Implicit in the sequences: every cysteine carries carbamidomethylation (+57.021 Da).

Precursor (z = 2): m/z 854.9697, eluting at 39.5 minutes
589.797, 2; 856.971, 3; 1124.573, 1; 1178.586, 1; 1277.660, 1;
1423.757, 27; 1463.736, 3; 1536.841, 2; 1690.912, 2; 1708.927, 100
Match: ATIPIGDEGRNPIEVK (good)
PTMs: none
Formula: C74H125N21O25
Calculated mass: 1707.9155 Da
Mass error: +5.4 ppm
Backbone bonds with an ion: 4 of 15
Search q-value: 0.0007
Measured neutral mass: 1707.925 Da
Cleavage: one end was not made by the enzyme
Ions assigned:
mz,ion
1124.57,b11
1423.76,y13
1463.74,b14
1536.84,y14
1708.93,p

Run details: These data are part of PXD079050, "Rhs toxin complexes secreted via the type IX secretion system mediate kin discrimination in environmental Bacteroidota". The sample is from Chryseobacterium nematophagum. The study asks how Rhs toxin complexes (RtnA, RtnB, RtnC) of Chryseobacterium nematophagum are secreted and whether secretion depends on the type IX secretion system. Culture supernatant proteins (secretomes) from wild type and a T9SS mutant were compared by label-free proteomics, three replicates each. Conditions of this sample: material: culture supernatant (secreted proteins); genotype: wild type; time: overnight culture; extract: TCA precipitation. Peptides were produced with trypsin as the protease. The data come from timsTOF HT.